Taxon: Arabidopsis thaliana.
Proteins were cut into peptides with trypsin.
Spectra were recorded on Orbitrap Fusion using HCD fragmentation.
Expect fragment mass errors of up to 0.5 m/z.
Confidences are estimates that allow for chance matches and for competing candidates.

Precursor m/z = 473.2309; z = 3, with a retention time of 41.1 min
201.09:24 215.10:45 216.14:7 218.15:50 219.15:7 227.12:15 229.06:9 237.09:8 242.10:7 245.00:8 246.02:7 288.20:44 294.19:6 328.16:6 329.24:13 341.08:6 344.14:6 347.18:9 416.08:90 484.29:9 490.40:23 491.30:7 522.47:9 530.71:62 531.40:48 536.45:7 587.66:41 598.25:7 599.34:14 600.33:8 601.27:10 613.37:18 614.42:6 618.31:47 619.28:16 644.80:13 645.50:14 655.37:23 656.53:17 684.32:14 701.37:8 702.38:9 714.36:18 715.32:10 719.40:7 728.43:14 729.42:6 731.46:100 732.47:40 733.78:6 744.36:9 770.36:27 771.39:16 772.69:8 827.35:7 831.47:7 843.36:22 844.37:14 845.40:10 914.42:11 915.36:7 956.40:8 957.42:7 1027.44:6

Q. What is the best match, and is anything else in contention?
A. {"EDLDDLRVDEAK": 0.99}

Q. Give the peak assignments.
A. y2-NH3 = 201.09 | y2 = 218.15 | b2-H2O = 227.12 | b2 = 245.00 | y3-H2O = 329.24 | y3 = 347.18 | y7++ = 416.08 | y9++ = 530.71 | b9++ = 536.45 | y10++ = 587.66 | y11++ = 644.80 | b6 = 701.37 | b8 = 956.40

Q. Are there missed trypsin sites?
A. Count: 1. Location: after R7.

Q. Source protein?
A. Pre-mRNA-splicing factor SLU7-B (SMP2, O23174), residues 197 to 208; the same sequence is also encoded elsewhere (other genes: 1).

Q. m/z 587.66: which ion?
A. Ion: y10++. m/z: 587.66. Corresponds to the last 10 residues (LDDLRVDEAK), charge 2+.

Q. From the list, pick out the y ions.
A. y2, y3, y7, y9, y10 and y11.